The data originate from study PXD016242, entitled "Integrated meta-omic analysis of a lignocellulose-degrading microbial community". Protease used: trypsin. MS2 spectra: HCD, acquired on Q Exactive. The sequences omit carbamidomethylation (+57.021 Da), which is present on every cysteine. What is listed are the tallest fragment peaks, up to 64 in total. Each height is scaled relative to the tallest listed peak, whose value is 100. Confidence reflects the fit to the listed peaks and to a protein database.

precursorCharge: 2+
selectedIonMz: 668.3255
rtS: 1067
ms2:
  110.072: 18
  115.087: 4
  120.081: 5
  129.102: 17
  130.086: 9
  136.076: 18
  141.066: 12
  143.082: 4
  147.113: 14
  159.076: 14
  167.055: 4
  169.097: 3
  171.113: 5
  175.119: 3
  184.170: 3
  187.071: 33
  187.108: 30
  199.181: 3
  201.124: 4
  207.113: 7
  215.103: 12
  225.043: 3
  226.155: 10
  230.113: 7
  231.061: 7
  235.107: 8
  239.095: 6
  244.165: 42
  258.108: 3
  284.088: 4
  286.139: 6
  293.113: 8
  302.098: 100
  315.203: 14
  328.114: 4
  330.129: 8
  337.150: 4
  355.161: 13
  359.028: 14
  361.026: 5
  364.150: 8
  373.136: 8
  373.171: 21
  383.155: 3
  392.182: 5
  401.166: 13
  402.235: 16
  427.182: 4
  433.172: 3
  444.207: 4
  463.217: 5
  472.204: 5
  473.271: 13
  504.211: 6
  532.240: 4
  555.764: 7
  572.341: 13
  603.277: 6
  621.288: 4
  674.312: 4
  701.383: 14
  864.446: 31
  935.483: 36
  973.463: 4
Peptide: ADDVAYEVASAPK, 99%
Mods: none | Formula: C58H90N14O22 | Calculated mass: 1334.6354 Da | Share of listed intensity explained: 78% | Bonds covered: 11 of 12 | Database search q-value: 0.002
Identified fragments:
- 129.102: y1-H2O
- 130.086: y1-NH3
- 136.076: immonium Y
- 147.113: y1
- 159.076: a2
- 169.097: int AP
- 171.113: int VA
- 187.071: b2
- 187.108: int DV-CO
- 207.113: int AY-CO
- 215.103: int DV
- 226.155: y2-H2O
- 230.113: int ASA
- 231.061: int DD
- 235.107: int AY
- 244.165: y2
- 284.088: b3-H2O
- 286.139: int DVA
- 293.113: int YE
- 302.098: b3
- 315.203: y3
- 330.129: int DDV
- 364.150: int AYE
- 373.171: a4
- 383.155: b4-H2O
- 392.182: int YEV
- 401.166: b4
- 402.235: y4
- 444.207: a5
- 463.217: int VAYE
- 472.204: b5
- 473.271: y5
- 572.341: y6
- 701.383: y7
- 864.446: y8
- 935.483: y9